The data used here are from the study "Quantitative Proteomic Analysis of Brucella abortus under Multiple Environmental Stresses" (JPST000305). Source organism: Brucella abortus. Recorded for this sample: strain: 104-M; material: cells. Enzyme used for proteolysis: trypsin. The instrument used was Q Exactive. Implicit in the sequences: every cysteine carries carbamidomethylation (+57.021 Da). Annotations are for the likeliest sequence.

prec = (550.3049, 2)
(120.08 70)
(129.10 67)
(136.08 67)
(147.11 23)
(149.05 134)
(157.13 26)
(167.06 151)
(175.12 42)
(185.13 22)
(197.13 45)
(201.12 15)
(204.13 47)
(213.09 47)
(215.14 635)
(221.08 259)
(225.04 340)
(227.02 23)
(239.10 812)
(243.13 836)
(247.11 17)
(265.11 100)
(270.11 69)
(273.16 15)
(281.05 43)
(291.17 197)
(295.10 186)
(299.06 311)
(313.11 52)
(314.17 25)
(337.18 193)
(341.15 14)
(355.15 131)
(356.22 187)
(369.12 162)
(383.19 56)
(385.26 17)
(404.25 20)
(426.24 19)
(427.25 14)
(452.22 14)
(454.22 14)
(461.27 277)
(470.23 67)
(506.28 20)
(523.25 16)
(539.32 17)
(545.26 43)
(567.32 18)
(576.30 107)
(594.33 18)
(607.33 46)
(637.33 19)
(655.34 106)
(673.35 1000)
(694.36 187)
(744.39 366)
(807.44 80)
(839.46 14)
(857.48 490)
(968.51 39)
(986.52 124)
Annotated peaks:
147.11	y_1
204.13	y_2
291.17	y_3
404.25	y_4
461.27	y_5
576.30	y_6
673.35	y_7
337.18	y_7²⁺
744.39	y_8
857.48	y_9
986.52	y_10
243.13	b_2
356.22	b_3
427.25	b_4
129.10	y_1-H2O
273.16	y_3-H2O
655.34	y_7-H2O
839.46	y_9-H2O
968.51	y_10-H2O
215.14	a_2
157.13	int LA-CO
185.13	int LA
201.12	int LS
213.09	int PD
270.11	int PDG
314.17	int ELA
341.15	int APDG
383.19	int PDGL
470.23	int PDGLS
Possible identities:
* IELAPDGLSGK (99%)
Modifications: none | Chemical formula: C48H82N12O17 | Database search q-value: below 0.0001 | Protein match: Oligopeptide transport system permease protein OppC (BruAb2_0687, Q577U0) | Location: 137-147 | Measured neutral mass: 1098.595 Da